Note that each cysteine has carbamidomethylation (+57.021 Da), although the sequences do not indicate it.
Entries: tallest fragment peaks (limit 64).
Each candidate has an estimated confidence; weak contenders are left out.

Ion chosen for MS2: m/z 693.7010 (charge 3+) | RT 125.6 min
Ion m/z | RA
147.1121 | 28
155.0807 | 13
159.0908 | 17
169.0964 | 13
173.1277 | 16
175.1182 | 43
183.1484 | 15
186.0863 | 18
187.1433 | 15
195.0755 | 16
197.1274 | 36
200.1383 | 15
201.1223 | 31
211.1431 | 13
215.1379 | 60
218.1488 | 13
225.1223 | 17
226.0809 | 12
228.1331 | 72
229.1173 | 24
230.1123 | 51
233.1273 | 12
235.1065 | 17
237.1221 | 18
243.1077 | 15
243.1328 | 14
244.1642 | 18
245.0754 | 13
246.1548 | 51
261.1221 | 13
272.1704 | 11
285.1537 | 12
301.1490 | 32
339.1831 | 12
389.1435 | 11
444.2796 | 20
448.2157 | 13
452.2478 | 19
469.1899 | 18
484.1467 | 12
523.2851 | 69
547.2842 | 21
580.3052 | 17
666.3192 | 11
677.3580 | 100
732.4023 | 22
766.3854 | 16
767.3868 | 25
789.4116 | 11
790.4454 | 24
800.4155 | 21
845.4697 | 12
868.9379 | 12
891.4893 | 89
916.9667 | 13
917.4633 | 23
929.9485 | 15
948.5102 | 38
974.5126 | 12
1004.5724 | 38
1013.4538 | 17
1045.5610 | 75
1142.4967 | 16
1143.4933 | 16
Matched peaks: 175.1182 y1 +R, 580.3052 y4 +YLE, 677.3580 y5 +P, 339.1831 y5^2, 790.4454 y6 +L, 891.4893 y7 +T, 1004.5724 y8 +L, 230.1123 b2 +TQ, 301.1490 b3 +A, 448.2157 b4 +F, 547.2842 b5 +V
Proposed sequence: TQAFVSAQNQLTLPYLER (firm)
Modified residues: none; Elemental formula: C93H147N25O29; Calculated mass: 2078.0797 Da; Precursor mass error: +0.7 ppm; Share of listed intensity explained: 28%; Cleavages seen: 10 of 17; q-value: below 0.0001; Protein match: Prolyl endopeptidase (PREP, A0A671WEK2); Protein positions: 70-87; Protein's organism: Sparus aurata; Neutral mass: 2078.081 Da; Order not shown by the fragments: T1-Q2, S6-Q10, Y15-E17

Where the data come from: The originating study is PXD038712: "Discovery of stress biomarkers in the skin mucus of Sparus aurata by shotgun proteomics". Species sampled: Sparus aurata. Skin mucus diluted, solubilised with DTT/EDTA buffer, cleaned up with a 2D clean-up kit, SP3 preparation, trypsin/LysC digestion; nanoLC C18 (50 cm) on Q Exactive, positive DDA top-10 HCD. Conditions of this sample: material: skin mucus; treatment: hypoxia. Enzyme: trypsin. Acquisition instrument: Q Exactive.